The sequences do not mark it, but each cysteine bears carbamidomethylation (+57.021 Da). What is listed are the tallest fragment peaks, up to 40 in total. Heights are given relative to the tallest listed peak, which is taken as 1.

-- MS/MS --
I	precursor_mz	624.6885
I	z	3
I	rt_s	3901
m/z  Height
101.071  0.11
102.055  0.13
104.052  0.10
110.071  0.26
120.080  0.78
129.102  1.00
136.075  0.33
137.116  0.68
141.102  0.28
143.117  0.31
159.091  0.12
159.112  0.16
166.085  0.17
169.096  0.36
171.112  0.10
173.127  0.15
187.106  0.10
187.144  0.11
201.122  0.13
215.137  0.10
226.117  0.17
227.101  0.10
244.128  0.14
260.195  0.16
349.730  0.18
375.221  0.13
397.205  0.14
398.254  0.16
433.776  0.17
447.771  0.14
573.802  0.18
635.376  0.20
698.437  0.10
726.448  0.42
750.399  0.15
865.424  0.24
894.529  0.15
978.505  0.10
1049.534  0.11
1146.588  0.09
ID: KGLKEGIPALDN[Deamidated]FLDKL (0.99)
Mods: deamidation on N12
Chemical formula: C86H142N20O26
Mass error: +1.7 ppm
Matched intensity: 50%
Backbone bonds with an ion: 8 of 16
Protein's organism: Homo sapiens
Observed mass: 1871.044 Da
Stretches of unproven order: K1-I7, F13-L14, K16-L17
Interpreted peaks:
* 102.055 = imm(E)
* 120.080 = imm(F)
* 141.102 = b3-H2O^2
* 143.117 = int. GL-CO
* 169.096 = b2-NH3
* 171.112 = int. GL
* 244.128 = int. DK
* 260.195 = y2
* 375.221 = y3
* 397.205 = int. EGIP
* 447.771 = b9^2
* 573.802 = y10^2
* 635.376 = y5
* 726.448 = b7
* 750.399 = y6
* 865.424 = y7
* 894.529 = b9
* 978.505 = y8
* 1049.534 = y9
* 1146.588 = y10

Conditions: Taxonomy: Homo sapiens. Sample details: material: cell lysate; method: SILAC, Q Exactive; silac pair: MCF-10A vs MCF-7. Dissociation method: HCD.